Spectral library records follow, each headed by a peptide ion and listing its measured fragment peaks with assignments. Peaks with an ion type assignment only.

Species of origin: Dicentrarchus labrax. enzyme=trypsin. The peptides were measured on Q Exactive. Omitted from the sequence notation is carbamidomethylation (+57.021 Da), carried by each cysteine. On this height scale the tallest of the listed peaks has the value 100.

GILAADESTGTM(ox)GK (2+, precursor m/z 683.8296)
<pre>
284.197 100 [b3],
171.113 84 [b2],
143.118 77 [a2],
1012.426 45 [y10],
941.387 42 [y9],
1083.464 42 [y11],
948.424 40 [y10-CH4SO],
697.318 39 [y7],
1019.465 32 [y11-CH4SO],
877.391 30 [y9-CH4SO],
509.239 28 [y5],
355.234 27 [b4],
826.363 25 [y8],
610.286 23 [y6],
633.319 21 [y7-CH4SO],
351.169 20 [y3],
452.218 12 [y4],
762.361 11 [y8-CH4SO],
327.239 11 [a4],
129.102 10 [y1-H2O],
287.172 9 [y3-CH4SO],
256.165 9 [internal LAA],
204.134 8 [y2],
1196.555 8 [y12]
</pre>
How sure: 98%

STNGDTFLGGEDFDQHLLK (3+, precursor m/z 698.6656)
<pre>
1258.608 100 [y11],
161.092 46 [a2],
189.087 37 [b2],
147.113 33 [y1],
900.494 28 [y7],
1371.691 26 [y12],
1015.523 26 [y8],
510.341 24 [y4],
753.426 24 [y6],
260.197 24 [y2],
171.077 24 [b2-H2O],
1201.585 23 [y10],
221.129 22 [internal TF-CO],
638.399 21 [y5],
172.072 19 [internal NG],
249.124 18 [internal TF],
629.807 18 [y11^2],
373.282 15 [y3],
388.146 13 [internal TNGD],
216.098 12 [internal TN],
287.099 12 [internal NGD],
274.104 11 [internal GDT],
686.348 11 [y12^2],
621.373 10 [y5-NH3],
256.093 9 [internal GDT-H2O],
1241.599 9 [y11-H2O 13C],
1144.565 8 [y9],
381.151 8 [internal DQH],
251.150 8 [internal HL],
244.093 8 [internal DQ],
1240.596 8 [y11-H2O],
187.072 7 [internal GE]
</pre>
How sure: 99%